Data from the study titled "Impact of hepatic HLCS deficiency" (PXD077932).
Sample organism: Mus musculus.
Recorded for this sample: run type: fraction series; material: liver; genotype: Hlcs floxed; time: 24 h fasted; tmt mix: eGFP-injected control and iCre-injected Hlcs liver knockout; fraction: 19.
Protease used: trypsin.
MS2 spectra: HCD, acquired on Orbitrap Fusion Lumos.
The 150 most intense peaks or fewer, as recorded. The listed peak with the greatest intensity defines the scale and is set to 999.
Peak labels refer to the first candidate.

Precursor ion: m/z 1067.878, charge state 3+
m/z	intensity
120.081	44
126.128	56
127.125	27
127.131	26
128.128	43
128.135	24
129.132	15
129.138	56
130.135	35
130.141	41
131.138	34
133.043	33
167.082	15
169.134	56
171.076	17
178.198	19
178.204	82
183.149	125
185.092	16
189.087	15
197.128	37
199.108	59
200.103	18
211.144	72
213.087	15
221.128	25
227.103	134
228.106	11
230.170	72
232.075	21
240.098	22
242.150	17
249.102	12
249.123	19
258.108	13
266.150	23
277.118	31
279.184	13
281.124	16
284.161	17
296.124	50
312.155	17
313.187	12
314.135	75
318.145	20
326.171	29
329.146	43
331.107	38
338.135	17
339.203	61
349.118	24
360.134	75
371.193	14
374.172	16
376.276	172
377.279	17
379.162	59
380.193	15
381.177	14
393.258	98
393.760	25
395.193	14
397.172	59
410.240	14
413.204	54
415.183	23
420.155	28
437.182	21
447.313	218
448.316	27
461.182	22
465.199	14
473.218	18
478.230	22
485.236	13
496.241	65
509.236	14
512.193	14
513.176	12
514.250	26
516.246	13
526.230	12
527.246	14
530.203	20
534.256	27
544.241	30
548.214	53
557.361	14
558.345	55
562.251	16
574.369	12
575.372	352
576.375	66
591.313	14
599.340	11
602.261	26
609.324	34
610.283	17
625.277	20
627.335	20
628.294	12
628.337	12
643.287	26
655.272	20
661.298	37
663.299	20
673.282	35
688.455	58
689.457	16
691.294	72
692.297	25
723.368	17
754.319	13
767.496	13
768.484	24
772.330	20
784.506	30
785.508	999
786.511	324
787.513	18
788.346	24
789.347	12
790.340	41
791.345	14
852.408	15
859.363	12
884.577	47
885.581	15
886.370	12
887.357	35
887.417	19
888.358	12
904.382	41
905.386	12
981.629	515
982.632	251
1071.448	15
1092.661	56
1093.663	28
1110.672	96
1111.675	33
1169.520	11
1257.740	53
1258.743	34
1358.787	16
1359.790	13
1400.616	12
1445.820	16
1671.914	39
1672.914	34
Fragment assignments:
120.081 F immonium
126.128 tag reporter
127.125 tag reporter
127.131 tag reporter
128.128 tag reporter
128.135 tag reporter
129.132 tag reporter
129.138 tag reporter
130.135 tag reporter
130.141 tag reporter
131.138 tag reporter
133.043 C(cam) immonium
167.082 internal-PS-H2O
169.134 internal-PV-CO
171.076 b2-H2O
183.149 internal-LP-CO
185.092 internal-PS
189.087 b2
197.128 internal-PV
199.108 internal-PE-CO
200.103 internal-AQ
211.144 internal-LP
221.128 internal-TF-CO
227.103 internal-PE
228.106 internal-PE isotope
230.170 cleaved tag
232.075 internal-C[Carbamidomethyl]A
242.150 internal-QL
249.123 internal-TF
266.150 internal-PSV-H2O
277.118 internal-FE
284.161 internal-PSV
296.124 internal-PES-H2O
313.187 internal-AQL
314.135 internal-PES
326.171 internal-EPV
331.107 b3-H2O
339.203 internal-PIQ
349.118 b3
360.134 internal-C[Carbamidomethyl]AQ
371.193 internal-QLE
374.172 internal-FEP
376.276 y1
377.279 y1 isotope
393.258 y5²⁺
393.760 y5²⁺ isotope
410.240 internal-PIQA
413.204 internal-PSVE
415.183 internal-PEST
420.155 b4
447.313 y2
448.316 y2 isotope
461.182 internal-TC[Carbamidomethyl]AQ
465.199 internal-ESTF
473.218 internal-C[Carbamidomethyl]AQL
485.236 internal-QLEN
514.250 internal-PSVET
530.203 b5-H2O
548.214 b5
557.361 y3-H2O
558.345 y3-NH3
562.251 internal-PESTF
575.372 y3
576.375 y3 isotope
627.335 internal-PSVETL
628.337 internal-PSVETL isotope
643.287 b6-H2O
661.298 b6
688.455 y4
689.457 y4 isotope
691.294 internal-PESTFE
692.297 internal-PESTFE isotope
768.484 y5-NH3
772.330 b7-H2O
785.508 y5
786.511 y5 isotope
787.513 y5 2nd isotope
790.340 b7
791.345 b7 isotope
884.577 y6
885.581 y6 isotope
886.370 b8-H2O
887.357 b8-NH3
888.358 b8-NH3 isotope
904.382 b8
905.386 b8 isotope
981.629 y7
982.632 y7 isotope
1071.448 b10-NH3
1092.661 y8-H2O
1093.663 y8-H2O isotope
1110.672 y8
1111.675 y8 isotope
1169.520 b11-H2O
1257.740 y9
1258.743 y9 isotope
1358.787 y10
1359.790 y10 isotope
1445.820 y11
1671.914 y13
1672.914 y13 isotope
Proposed peptide: STC[Carbamidomethyl]AQLENPSVETLPESTFEPVPIQAK[TMT6plex]
P(correct): 0.99
Matched intensity: 85%
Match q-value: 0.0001
Source protein: Angiotensinogen (Agt, P11859)
Organism: Mus musculus
Measured neutral mass: 3200.612 Da
Order not fixed by the main ion series: S1-T2, P9-L14, P15-E16